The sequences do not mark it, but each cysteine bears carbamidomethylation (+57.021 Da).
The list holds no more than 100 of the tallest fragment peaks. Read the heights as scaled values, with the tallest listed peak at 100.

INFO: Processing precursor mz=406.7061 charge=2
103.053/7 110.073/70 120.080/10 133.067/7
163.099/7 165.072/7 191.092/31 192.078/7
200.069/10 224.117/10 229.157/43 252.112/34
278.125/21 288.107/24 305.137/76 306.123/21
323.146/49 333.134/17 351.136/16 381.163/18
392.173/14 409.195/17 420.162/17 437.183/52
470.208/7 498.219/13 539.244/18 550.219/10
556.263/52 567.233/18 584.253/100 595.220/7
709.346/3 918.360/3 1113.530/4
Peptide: NAHNFPL
Estimated confidence: medium
Neutral mass: 811.398 Da
Annotation: 110.07 immonium H | 120.08 immonium F | 229.16 y2 | 305.14 b3-H2O | 306.12 b3-NH3 | 323.15 b3 | 409.20 a4 | 420.16 b4-NH3 | 437.18 b4 | 556.26 a5 | 567.23 b5-NH3 | 584.25 b5

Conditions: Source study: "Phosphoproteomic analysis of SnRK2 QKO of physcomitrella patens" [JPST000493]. Sample conditions: organism: Physcomitrella patens. The sample was digested using trypsin. Which instrument? TripleTOF 5600.